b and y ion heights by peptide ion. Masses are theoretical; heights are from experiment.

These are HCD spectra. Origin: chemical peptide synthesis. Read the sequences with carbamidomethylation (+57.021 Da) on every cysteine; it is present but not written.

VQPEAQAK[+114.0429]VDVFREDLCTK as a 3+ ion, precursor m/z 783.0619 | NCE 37
147.113 / 84 "y1", 228.134 / 100 "b2", 248.160 / 58 "y2", 408.191 / 69 "y3", 521.275 / 45 "y4",
636.302 / 20 "y5", 765.345 / 23 "y6", 812.412 / 41 "y12(2+)", 847.930 / 28 "y13(2+)", 921.446 / 20 "y7",
947.478 / 34 "y15(2+)", 1060.526 / 41 "y17(2+)", 1068.514 / 24 "y8", 1167.583 / 50 "y9", 1282.610 / 90 "y10",
1381.678 / 84 "y11", 1623.816 / 28 "y12", 1694.853 / 25 "y13"

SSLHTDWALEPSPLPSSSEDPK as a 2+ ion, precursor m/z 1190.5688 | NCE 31
147.113 / 9 "y1", 244.166 / 100 "y2", 359.193 / 4 "y3", 425.214 / 22 "b4", 526.262 / 17 "b5",
575.267 / 5 "y5", 641.289 / 34 "b6", 662.299 / 6 "y6", 749.331 / 2 "y7", 827.368 / 21 "b7",
846.384 / 44 "y8", 870.428 / 5 "y16(2+)", 898.405 / 37 "b8", 959.468 / 2 "y9", 1011.489 / 29 "b9",
1046.995 / 3 "y19(2+)", 1056.521 / 15 "y10", 1140.532 / 49 "b10", 1143.553 / 4 "y11", 1240.606 / 55 "y12",
1324.617 / 3 "b12", 1369.648 / 9 "y13", 1482.732 / 7 "y14", 1534.754 / 5 "b14", 1553.769 / 5 "y15",
1739.849 / 3 "y16", 1854.876 / 2 "y17", 1955.923 / 1 "y18"

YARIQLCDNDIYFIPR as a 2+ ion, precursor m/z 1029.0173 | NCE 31
175.119 / 9 "y1", 235.108 / 4 "b2", 272.172 / 38 "y2", 385.256 / 10 "y3", 391.209 / 14 "b3",
504.293 / 7 "b4", 532.324 / 6 "y4", 625.285 / 20 "b10(2+)", 632.352 / 2 "b5", 681.827 / 8 "b11(2+)",
695.388 / 9 "y5", 745.436 / 4 "b6", 763.359 / 3 "b12(2+)", 808.472 / 94 "y6", 905.466 / 4 "b7",
911.967 / 3 "y14(2+)", 1020.493 / 100 "b8", 1037.542 / 64 "y8", 1152.568 / 11 "y9", 1249.563 / 73 "b10",
1312.599 / 13 "y10", 1362.647 / 7 "b11", 1425.683 / 9 "y11", 1525.710 / 3 "b12", 1553.742 / 6 "y12",
1785.863 / 3 "b14"